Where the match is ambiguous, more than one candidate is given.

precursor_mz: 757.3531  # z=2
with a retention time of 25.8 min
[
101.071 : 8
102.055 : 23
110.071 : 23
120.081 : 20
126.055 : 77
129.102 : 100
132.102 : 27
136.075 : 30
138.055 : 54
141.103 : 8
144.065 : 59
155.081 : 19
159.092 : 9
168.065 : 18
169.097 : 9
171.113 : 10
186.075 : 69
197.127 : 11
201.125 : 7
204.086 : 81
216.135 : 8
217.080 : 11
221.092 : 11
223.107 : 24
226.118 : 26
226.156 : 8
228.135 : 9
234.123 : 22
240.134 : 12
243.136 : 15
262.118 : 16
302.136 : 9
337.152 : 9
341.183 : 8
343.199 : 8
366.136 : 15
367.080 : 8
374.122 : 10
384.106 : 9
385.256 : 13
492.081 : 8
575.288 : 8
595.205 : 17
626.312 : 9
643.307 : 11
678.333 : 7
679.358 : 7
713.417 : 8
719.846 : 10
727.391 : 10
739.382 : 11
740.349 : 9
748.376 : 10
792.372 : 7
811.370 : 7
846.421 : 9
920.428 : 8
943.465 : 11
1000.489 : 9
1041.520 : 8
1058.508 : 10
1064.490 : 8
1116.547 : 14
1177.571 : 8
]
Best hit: YGSNKGANQSGINFG
Confidence in the match: 90%
Other candidates: none in contention
Formula: C64H96N20O23 | Theoretical neutral mass: 1512.6957 Da | Error: -2.7 ppm | Matched intensity: 13% | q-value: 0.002 | Protein match: Transgelin (LOC103505812, A0A3Q0IKN8) | Location: 292-306 | Observed mass: 1512.692 Da
Identified fragments:
* 101.071 = immonium Q
* 120.081 = immonium F
* 136.075 = immonium Y
* 221.092 = b(2)
* 223.107 = y(2)
* 337.152 = y(3)
* 678.333 = b(7)
* 719.846 = b(14)++
* 792.372 = b(8)
* 920.428 = b(9)
* 1064.490 = b(11)
* 1177.571 = b(12)

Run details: The sample originates from Diaphorina citri. These peptides were analyzed without prior protease digestion. The peptides were measured on Orbitrap Fusion Lumos.